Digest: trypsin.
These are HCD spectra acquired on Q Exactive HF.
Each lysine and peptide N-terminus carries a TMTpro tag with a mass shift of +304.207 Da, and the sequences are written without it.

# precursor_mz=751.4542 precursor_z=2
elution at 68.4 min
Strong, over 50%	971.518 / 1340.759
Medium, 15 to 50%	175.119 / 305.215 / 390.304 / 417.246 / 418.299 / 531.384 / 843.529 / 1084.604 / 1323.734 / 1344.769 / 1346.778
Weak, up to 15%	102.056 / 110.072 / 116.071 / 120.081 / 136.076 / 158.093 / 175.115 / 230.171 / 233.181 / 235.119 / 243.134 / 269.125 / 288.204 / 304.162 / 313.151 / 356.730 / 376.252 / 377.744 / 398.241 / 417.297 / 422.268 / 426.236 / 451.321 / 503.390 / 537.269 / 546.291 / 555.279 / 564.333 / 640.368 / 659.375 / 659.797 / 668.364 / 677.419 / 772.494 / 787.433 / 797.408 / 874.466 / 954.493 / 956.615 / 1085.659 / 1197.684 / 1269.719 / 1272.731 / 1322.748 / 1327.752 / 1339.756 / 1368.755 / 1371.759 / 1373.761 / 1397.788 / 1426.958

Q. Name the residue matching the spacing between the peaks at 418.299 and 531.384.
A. Observed difference: 113.085. Matching residue: leucine or isoleucine (L/I). Residue mass: 113.084.

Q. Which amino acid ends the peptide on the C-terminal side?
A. R, that is, arginine.

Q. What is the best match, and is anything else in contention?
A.
1. ILPSGALEIER - high, 99%

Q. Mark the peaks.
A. y9 = 971.518; b1 = 418.299; y10 = 1084.604; y1 = 175.119; b2 = 531.384; whole tag = 305.215; a1 = 390.304; b6 = 843.529; y3 = 417.246; PSGALE internal = 555.279; PSGAL internal = 426.236; b8 = 1085.659; b5 = 772.494; PSGA internal = 313.151; y8 = 874.466; y9-NH3 = 954.493; LE internal = 243.134; y7 = 787.433; y1-NH3 = 158.093; y2 = 304.162; b7 = 956.615; E immonium = 102.056; a2 = 503.390; y5 = 659.375; y4 = 546.291

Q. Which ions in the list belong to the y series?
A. y1, y2, y3, y4, y5, y7, y8, y9 and y10.

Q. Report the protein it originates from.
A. Hemicentin-2 (Hmcn2, A2AJ76), residues 3940 to 3950.

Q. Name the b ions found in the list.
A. b1, b2, b5, b6, b7 and b8.